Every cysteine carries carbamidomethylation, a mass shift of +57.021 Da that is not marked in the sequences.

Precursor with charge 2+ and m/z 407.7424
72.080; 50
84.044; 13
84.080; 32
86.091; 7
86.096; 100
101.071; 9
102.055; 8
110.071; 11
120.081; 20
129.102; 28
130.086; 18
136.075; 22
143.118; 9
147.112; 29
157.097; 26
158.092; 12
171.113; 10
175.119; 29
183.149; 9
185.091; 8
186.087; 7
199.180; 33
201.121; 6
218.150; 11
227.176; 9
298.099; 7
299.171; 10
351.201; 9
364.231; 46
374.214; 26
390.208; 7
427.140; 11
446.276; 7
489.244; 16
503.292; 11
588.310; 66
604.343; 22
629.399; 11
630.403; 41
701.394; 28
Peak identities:
- 72.080: imm V
- 84.044: imm Q-NH3
- 86.096: imm L/I
- 101.071: imm Q
- 158.092: y1-NH3
- 175.119: y1
- 199.180: a2
- 227.176: b2
- 351.201: y6++
- 374.214: y3
- 489.244: y4
- 588.310: y5
- 701.394: y6
Top hit: LLVDQAR
Conf.: probable
Other contenders: LLPTQSR, unlikely
Molecular formula: C35H63N11O11 | Monoisotopic mass: 813.4709 Da | Precursor mass error: -0.7 ppm | Matched intensity: 48% | Cleavages seen: 5 of 6 | Organism: Toxoplasma gondii

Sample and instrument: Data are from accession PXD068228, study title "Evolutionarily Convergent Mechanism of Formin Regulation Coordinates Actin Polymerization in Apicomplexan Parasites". Biological source: Toxoplasma gondii ME49. The sample: strain: ME49; extract: in-gel tryptic digest. Digestion of the proteins employed trypsin. Tandem mass spectra were obtained on Orbitrap Eclipse.